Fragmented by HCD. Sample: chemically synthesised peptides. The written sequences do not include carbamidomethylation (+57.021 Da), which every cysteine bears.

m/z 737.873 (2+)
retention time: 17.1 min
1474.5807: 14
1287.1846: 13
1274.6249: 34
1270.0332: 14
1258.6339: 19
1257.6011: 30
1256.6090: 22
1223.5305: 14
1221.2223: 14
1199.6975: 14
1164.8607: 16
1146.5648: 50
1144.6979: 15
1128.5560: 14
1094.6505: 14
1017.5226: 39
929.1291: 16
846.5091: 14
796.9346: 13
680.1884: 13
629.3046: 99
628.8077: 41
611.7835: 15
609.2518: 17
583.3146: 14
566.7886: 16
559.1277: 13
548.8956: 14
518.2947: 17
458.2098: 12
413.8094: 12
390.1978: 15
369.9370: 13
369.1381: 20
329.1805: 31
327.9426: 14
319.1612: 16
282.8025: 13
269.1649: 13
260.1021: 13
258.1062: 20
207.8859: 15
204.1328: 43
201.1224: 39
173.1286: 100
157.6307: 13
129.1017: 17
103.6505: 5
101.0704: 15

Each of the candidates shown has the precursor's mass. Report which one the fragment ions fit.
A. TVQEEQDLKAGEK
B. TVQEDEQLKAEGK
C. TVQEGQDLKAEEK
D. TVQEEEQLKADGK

D fits best. The b and y ions that match come to 5 for A, 6 for B, 5 for C and 9 for D.

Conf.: 99%
Identified fragments:
204.1328 y2
319.1612 y3
390.1978 y4
518.2947 y5
1017.5226 y9
1146.5648 y10
1274.6249 y11
201.1224 b2
329.1805 b3
129.1017 y1-H2O
1128.5560 y10-H2O
1256.6090 y11-H2O
1257.6011 y11-NH3
628.8077 y11-H2O++
629.3046 y11-NH3++
173.1286 a2
258.1062 int QE
101.0704 immonium Q